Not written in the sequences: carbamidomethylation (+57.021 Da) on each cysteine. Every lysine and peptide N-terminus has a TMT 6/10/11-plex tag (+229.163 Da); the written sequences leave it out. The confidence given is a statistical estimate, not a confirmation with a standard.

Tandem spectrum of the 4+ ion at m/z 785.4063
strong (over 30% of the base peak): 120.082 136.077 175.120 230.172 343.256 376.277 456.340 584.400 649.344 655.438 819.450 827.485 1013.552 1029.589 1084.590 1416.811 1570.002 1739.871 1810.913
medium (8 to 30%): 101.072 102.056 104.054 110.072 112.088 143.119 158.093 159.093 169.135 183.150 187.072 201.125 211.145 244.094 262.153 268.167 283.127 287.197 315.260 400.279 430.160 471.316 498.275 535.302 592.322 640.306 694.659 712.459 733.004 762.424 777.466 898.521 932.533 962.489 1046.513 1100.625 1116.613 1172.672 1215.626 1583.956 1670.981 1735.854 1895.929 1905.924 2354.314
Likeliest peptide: LIQAGDADAMLAGGAESTVSPLGIGGFAAAR + a sodium ion in place of a proton (+21.982 Da) (site open)
Estimated confidence: 90%
From protein: 3-oxoacyl-[acyl-carrier-protein] synthase 2 (fabF, Q0K8M3)
Location: 177-207
Taxon: Cupriavidus necator
Assigned peaks:
- Imm-Q, 101.072
- Imm-M, 104.054
- Imm-R-NH3, 112.088
- Imm-F, 120.082
- y1-NH3, 158.093
- y1, 175.120
- internal PL-CO, 183.150
- internal DA, 187.072
- internal TV, 201.125
- internal PL, 211.145
- intact tag, 230.172
- internal AGD, 244.094
- internal PLG, 268.167
- a1, 315.260
- b1, 343.256
- b2, 456.340
- y5, 535.302
- b3, 584.400
- y6, 592.322
- y7, 649.344
- b4, 655.438
- b5, 712.459
- y8, 762.424
- y9, 819.450
- b6, 827.485
- b7, 898.521
- y10, 932.533
- b8, 1013.552
- y11, 1029.589
- b9, 1084.590
- y12, 1116.613
- b10, 1215.626
- b16, 1735.854
- y19, 1739.871
- y20, 1810.913
- b18-H2O, 1905.924

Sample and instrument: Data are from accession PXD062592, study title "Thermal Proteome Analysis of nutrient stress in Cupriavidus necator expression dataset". The biological source of the sample is Cupriavidus necator H16. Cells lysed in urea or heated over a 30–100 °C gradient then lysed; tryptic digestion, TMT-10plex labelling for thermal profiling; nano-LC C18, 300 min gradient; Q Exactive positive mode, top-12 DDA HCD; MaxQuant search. Conditions of this sample: strain: H16; material: cells. The protease here was trypsin. Note that the instrument was Q Exactive. The peak lists were processed by MaxQuant, which moves fragments of known charge to their 1+ m/z.